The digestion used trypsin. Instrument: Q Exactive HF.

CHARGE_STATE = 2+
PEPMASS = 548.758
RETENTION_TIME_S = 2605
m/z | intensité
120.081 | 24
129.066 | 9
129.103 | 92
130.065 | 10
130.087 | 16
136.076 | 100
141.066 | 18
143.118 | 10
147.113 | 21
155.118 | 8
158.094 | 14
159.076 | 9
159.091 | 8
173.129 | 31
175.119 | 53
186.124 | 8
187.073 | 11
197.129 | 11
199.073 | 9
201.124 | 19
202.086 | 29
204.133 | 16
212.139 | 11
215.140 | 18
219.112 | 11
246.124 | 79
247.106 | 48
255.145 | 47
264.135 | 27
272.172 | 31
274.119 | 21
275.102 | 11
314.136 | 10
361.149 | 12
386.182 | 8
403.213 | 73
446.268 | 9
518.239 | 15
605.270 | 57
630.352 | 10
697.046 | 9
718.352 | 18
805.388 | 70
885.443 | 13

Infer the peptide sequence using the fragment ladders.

At charge 2+, a precursor m/z of 548.758 gives a neutral mass of 1095.501 Da.

Beginning at water plus a proton (19.018), read the y ions from the C-terminus:
y1 175.119: +156.101 = R
y2 272.172: +97.053 = P
y3 403.213: +131.041 = M
y4 518.239: +115.026 = D
y5 605.270: +87.031 = S
y6 718.352: +113.082 = L/I
y7 805.388: +87.036 = S
Step from the final y ion to the whole peptide (MH+): 291.12 = a gap that may be Q + Y (this step gives no order)

Combined: {291.12}SLSDMPR. These steps give only the mass of each gap. L is written for L/I.

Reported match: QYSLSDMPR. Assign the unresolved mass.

Gap 291.12 -> QY (291.122)
Peptide mass: 1095.502 Da (calculated).

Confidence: 99%
What each peak is: 136.076 imm. Y, 158.094 y1-NH3, 173.129 int. SL-CO, 175.119 y1, 201.124 int. SL, 255.145 y2-NH3, 264.135 a2, 272.172 y2, 274.119 b2-H2O, 275.102 b2-NH3, 361.149 b3-H2O, 386.182 y3-NH3, 403.213 y3, 518.239 y4, 605.270 y5, 718.352 y6, 805.388 y7